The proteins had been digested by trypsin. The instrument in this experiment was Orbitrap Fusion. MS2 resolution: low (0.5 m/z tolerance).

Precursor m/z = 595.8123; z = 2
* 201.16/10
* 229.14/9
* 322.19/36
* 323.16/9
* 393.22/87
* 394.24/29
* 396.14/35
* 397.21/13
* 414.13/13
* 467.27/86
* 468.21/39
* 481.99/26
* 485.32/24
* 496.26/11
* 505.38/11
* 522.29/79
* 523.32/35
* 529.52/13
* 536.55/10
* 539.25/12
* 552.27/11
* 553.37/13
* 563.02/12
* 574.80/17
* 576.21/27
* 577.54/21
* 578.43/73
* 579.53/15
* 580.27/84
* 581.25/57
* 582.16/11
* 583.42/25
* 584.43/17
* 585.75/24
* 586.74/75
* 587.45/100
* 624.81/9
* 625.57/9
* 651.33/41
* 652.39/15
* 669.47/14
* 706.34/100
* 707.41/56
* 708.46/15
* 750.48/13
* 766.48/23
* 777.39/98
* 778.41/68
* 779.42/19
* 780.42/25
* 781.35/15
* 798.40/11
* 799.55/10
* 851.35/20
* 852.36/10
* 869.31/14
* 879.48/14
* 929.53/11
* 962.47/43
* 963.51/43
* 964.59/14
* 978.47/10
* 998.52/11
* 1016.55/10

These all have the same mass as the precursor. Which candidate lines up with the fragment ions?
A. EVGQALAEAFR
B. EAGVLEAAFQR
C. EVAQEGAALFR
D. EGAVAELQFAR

It's A: EVGQALAEAFR. Matched fragment ions of the b and y series: 14 for A, 4 for B, 7 for C and 4 for D.

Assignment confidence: near certain, 99%
Fragment matches: y6 at 706.34 | y7 at 777.39 | y3 at 393.22 | b6-H2O at 580.27 | y4 at 522.29 | precursor-H2O++ at 586.74 | y6 isotope at 707.41 | y9 at 962.47 | b7-H2O at 651.33 | y2 at 322.19 | b4-H2O at 396.14 | y4 isotope at 523.32 | y3 isotope at 394.24 | y9++ at 481.99 | b8-H2O at 780.42 | b5 at 485.32 | b9-H2O at 851.35 | b7-H2O isotope at 652.39 | b7 at 669.47 | b9 at 869.31 | b4 at 414.13 | b10-H2O at 998.52 | b8 at 798.40 | b10 at 1016.55 | a2 at 201.16 | b2 at 229.14